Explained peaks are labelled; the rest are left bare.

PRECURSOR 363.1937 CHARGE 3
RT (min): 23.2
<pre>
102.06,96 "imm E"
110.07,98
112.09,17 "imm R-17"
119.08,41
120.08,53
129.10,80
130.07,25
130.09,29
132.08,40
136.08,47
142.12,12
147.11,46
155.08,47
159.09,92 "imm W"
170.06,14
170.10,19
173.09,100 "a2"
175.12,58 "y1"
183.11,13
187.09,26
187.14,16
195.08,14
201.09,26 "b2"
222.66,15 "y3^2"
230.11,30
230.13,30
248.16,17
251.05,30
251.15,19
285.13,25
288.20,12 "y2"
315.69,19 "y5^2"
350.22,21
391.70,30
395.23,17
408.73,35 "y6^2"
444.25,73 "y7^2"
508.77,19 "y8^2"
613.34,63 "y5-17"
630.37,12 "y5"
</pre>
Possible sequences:
- AEAWGERLR, probability 0.99
Molecular formula: C47H74N16O14
Error: +2.0 ppm
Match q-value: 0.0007
Protein: Apolipoprotein E (APOE, F6VBP9)
Organism: Equus caballus
Stretches of unproven order: G5-E6

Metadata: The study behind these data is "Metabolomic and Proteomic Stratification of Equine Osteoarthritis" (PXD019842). The biological source of the sample is Equus caballus. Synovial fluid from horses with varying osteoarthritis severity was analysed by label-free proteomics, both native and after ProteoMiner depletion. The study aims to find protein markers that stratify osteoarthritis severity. Sample conditions: material: synovial fluid; extract: ProteoMiner depleted. Protease for the digest: trypsin. The mass spectrometer was Q Exactive.